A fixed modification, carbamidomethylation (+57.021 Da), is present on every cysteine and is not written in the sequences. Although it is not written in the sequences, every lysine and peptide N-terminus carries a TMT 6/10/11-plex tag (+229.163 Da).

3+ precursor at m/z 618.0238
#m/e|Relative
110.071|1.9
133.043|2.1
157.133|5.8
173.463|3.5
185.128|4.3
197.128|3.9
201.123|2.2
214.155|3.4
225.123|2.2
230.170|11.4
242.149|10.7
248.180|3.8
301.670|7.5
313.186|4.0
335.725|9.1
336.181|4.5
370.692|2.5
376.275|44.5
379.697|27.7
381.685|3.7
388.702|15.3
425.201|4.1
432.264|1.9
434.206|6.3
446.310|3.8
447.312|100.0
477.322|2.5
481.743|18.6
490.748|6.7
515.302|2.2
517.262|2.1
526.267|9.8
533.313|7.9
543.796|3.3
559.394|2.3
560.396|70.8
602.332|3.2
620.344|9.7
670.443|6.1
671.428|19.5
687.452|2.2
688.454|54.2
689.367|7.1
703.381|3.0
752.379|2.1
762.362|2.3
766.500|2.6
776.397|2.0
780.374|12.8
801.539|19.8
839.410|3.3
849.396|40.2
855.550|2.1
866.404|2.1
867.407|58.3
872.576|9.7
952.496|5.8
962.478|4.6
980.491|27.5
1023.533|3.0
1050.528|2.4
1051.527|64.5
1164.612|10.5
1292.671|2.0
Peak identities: y1 +K = 376.275, y2 +A = 447.312, y3 +L = 560.396, y4 +Q = 688.454, y5 +I = 801.539, y6 +A = 872.576, b2 +TT = 432.264, b3 +T = 533.313, b4 +S = 620.344, b5 +C = 780.374, b6 +S = 867.407, b7 +L = 980.491, b8 +A = 1051.527, b9 +I = 1164.612, b10 +Q = 1292.671, y4-H2O = 670.443, y4-NH3 = 671.428, y6-NH3 = 855.550, b3-H2O = 515.302, b4-H2O = 602.332, b5-H2O = 762.362, b6-H2O = 849.396, b7-H2O = 962.478, a5 = 752.379, a6 = 839.410, a7 = 952.496, a8 = 1023.533, internal-LA-CO = 157.133, internal-LA = 185.128, internal-SL = 201.123, internal-IQ-CO = 214.155, internal-IQ = 242.149, internal-AIQ = 313.186, immonium C(cam) = 133.043, intact tag = 230.170
Peptide candidates:
- TTTSCSLAIQLAK, probability 99%
Chemical formula: C74[13C]8H144N18[15N]2O25S
Calculated mass: 1851.0541 Da
Bond coverage: 11 of 12
Source protein: Arsenite translocating ATPase-like protein (CTHT_0061710, G0SFE0)
Protein's organism: Chaetomium thermophilum
Observed mass: 1851.050 Da

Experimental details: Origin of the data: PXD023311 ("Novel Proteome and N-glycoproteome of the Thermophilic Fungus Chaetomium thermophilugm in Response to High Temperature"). Taxonomy: Thermochaetoides thermophila. Experimental condition: strain: CGMCC 3.17990; material: mycelium; medium: CCM medium; time: 3 days growth; temperature: 30, 50 and 55 °C mixed in one TMT set; fraction: 4. Enzyme used for proteolysis: trypsin. Note that the data were acquired on Q Exactive Plus with HCD fragmentation.